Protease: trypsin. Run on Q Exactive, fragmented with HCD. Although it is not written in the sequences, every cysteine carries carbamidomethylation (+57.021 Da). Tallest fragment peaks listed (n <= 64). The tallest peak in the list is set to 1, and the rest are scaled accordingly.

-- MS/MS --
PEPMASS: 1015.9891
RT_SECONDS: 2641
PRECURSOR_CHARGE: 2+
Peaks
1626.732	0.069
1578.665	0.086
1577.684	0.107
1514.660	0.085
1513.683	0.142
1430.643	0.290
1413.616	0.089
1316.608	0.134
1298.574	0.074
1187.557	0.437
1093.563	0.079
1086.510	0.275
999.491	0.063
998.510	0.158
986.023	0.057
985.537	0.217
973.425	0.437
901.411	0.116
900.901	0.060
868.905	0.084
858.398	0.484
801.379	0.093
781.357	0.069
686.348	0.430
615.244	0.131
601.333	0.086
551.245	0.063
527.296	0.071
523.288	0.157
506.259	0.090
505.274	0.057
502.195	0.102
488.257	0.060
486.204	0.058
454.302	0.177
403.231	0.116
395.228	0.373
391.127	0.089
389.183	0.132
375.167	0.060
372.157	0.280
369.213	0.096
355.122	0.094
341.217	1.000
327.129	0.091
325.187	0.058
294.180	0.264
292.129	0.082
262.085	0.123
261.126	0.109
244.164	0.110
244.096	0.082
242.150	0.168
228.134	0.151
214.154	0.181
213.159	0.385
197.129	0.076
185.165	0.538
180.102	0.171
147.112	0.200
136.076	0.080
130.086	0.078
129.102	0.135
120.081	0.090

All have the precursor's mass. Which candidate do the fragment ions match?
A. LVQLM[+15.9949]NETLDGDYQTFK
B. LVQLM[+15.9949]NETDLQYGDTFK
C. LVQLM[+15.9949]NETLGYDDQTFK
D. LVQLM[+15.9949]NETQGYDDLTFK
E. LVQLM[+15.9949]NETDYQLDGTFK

Candidate A: LVQLM[+15.9949]NETLDGDYQTFK. Series b and y, matched ions: 17 for A, 13 for B, 14 for C, 12 for D and 12 for E.

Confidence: confident, 99%
Peaks accounted for: 120.081 immonium F; 129.102 y1-H2O; 130.086 y1-NH3; 136.076 immonium Y; 147.112 y1; 185.165 a2; 213.159 b2; 214.154 int QL-CO; 228.134 int VQ; 242.150 int QL; 261.126 int LM[+15.9949]; 262.085 int M[+15.9949]N; 292.129 int YQ; 294.180 y2; 341.217 b3; 375.167 int LM[+15.9949]N; 389.183 int QLM[+15.9949]; 391.127 int M[+15.9949]NE; 395.228 y3; 454.302 b4; 488.257 int VQLM[+15.9949]; 505.274 y4-H2O; 506.259 y4-NH3; 523.288 y4; 601.333 b5; 686.348 y5; 801.379 y6; 858.398 y7; 900.901 y15-H2O++; 973.425 y8; 1086.510 y9; 1187.557 y10; 1316.608 y11; 1413.616 y12-NH3; 1430.643 y12; 1513.683 y13-CH4SO; 1577.684 y13